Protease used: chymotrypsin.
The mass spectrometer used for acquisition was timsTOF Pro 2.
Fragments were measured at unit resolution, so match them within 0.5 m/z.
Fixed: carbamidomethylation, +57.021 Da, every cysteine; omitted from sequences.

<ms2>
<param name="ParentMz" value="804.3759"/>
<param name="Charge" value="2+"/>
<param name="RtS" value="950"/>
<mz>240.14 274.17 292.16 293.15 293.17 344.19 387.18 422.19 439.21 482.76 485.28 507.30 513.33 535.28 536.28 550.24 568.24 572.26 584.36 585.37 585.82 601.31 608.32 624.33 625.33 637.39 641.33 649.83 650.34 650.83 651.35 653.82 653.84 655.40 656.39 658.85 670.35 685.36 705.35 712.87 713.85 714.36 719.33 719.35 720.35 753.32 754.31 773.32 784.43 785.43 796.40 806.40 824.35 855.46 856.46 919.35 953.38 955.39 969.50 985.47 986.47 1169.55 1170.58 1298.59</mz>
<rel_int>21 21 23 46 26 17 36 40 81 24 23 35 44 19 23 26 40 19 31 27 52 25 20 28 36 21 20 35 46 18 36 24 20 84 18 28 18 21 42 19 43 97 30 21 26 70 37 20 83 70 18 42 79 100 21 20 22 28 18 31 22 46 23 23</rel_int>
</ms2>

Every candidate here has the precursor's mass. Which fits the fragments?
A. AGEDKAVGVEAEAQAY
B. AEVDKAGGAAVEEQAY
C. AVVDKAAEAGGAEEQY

Best fit: C

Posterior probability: 99%
Annotation: {"y(2)-H2O": 292.16, "y(2)-NH3": 293.17, "y(3)": 439.21, "a(5)": 485.28, "b(5)": 513.33, "y(4)-H2O": 550.24, "y(4)": 568.24, "b(6)": 584.36, "b(7)-H2O": 637.39, "b(14)++": 649.83, "b(7)": 655.40, "b(7) 13C": 656.39, "b(15)++": 713.85, "y(14)++": 719.33, "y(7)": 753.32, "y(7) 13C": 754.31, "b(8)": 784.43, "y(8)": 824.35, "b(9)": 855.46, "b(9) 13C": 856.46, "y(9)": 953.38, "b(11)": 969.50, "b(13)": 1169.55, "b(13) 13C": 1170.58, "b(14)": 1298.59}